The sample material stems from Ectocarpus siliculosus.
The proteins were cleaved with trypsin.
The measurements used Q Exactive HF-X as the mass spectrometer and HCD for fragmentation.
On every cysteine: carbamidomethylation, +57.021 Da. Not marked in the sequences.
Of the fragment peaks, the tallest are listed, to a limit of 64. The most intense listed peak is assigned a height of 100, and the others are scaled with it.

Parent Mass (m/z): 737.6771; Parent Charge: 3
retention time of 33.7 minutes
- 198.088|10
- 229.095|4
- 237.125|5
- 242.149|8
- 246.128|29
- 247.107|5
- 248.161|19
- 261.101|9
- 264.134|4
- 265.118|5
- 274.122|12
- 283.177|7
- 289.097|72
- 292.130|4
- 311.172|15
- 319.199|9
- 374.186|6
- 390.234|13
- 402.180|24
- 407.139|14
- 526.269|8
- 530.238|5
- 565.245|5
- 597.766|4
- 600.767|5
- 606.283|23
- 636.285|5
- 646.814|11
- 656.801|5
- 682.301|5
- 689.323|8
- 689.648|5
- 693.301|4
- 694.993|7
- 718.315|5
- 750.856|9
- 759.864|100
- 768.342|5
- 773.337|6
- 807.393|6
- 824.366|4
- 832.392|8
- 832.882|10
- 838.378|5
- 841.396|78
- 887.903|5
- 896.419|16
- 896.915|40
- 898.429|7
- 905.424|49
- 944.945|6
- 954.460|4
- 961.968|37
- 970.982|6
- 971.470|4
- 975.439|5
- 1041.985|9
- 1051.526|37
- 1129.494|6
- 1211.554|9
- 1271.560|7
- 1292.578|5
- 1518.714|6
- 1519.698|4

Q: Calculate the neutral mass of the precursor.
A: Take the m/z, subtract 1.00728, multiply what remains by 3, and you get 2210.009 Da.

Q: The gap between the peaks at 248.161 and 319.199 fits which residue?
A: A residue mass of 71.037, that of alanine (A), matches the observed gap of 71.038.

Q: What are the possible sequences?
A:
#1 GACLQYPEHTRESYEAATK: 0.99

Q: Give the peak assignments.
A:
ion	m/z
LQ internal	242.149
CL-CO internal	246.128
y2	248.161
a3	261.101
QY-CO internal	264.134
CL internal	274.122
b3	289.097
QY internal	292.130
y3	319.199
a4	374.186
y4	390.234
b4	402.180
b5	530.238
CLQY internal	565.245
y11 2+	646.814
b6	693.301
y17 3+	694.993
y13-H2O 2+	750.856
y13 2+	759.864
b7-NH3	773.337
y14-H2O 2+	832.392
y14-NH3 2+	832.882
y14 2+	841.396
y15-H2O 2+	896.419
y15-NH3 2+	896.915
y8	898.429
y15 2+	905.424
y16 2+	961.968
y17 2+	1041.985
y13	1518.714